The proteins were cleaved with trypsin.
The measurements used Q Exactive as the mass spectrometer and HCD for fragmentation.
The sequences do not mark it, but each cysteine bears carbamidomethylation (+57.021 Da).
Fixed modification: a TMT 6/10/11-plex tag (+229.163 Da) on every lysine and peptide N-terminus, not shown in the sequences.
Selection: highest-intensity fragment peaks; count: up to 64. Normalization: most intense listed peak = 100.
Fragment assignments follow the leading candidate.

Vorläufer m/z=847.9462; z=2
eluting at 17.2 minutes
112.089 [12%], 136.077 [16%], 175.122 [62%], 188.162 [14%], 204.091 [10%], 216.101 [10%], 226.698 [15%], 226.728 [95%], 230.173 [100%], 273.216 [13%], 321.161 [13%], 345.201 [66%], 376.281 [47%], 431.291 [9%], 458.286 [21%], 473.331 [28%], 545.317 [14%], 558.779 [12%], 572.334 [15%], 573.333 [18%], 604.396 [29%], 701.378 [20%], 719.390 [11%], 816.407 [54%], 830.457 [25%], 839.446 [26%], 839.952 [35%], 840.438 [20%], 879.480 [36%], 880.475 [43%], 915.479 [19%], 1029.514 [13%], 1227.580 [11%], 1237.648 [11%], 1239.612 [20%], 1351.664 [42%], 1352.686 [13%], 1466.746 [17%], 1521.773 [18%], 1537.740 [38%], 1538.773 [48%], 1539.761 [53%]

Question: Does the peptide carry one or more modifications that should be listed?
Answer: Negative.

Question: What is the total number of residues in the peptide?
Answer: 12 amino acid residues.

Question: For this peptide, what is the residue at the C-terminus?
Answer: Arginine, symbol R.

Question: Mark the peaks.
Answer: 175.12 y1, 879.48 y7, 345.20 b1, 458.29 b2, 572.33 b3, 701.38 b4, 816.41 b5, 915.48 b6, 1029.51 b7, 321.16 y2-NH3, 1227.58 b9-NH3, 112.09 R-NH3 immonium, 136.08 Y immonium, 230.17 cleaved tag

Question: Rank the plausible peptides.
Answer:
  DLNEDVNSQIYR (very strong, 99%)

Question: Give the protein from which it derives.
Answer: NDR1/HIN1-like protein 3 (NHL3, Q9FNH6), residues 168 to 179 (not unique: other genes encoding it, 1).

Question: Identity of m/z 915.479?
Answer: At m/z 915.479 the ion is b6, which denotes the first 6 residues (DLNEDV), charge 1+.

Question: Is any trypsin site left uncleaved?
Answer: No site was missed.